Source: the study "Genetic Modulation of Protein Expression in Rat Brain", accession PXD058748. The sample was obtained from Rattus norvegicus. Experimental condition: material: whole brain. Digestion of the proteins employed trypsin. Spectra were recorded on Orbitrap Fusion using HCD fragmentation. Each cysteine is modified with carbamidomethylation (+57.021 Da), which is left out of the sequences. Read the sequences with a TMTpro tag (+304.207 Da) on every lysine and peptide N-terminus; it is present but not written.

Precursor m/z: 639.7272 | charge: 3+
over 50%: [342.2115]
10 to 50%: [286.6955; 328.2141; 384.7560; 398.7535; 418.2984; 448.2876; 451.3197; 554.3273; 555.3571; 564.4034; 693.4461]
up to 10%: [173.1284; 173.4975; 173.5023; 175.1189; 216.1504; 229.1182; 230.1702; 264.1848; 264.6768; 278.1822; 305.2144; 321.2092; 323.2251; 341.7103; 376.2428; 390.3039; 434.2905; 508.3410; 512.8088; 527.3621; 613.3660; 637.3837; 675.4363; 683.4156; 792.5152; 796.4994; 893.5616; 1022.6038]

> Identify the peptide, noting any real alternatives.
LHQLVETVELK [near certain, 99%]

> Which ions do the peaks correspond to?
342.2115,b3++
398.7535,b4++
555.3571,b2
451.3197,y1
554.3273,b7-H2O++
564.4034,y2
693.4461,y3
418.2984,b1
448.2876,b5++
683.4156,b3
278.1822,b2++
512.8088,b6++
434.2905,y1-NH3
305.2144,tag ion
893.5616,y5
792.5152,y4
796.4994,b4
675.4363,y3-H2O
527.3621,a2
390.3039,a1
1022.6038,y6
229.1182,internal VE

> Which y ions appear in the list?
y1, y2, y3, y4, y5 and y6.

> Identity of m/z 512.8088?
m/z 512.8088 is b6++: the first 6 residues (LHQLVE), charge 2+.

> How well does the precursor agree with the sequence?
From the calculated m/z, 639.7270, an error of +0.3 ppm follows.

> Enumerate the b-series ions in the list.
b1, b2, b3, b4, b5 and b6.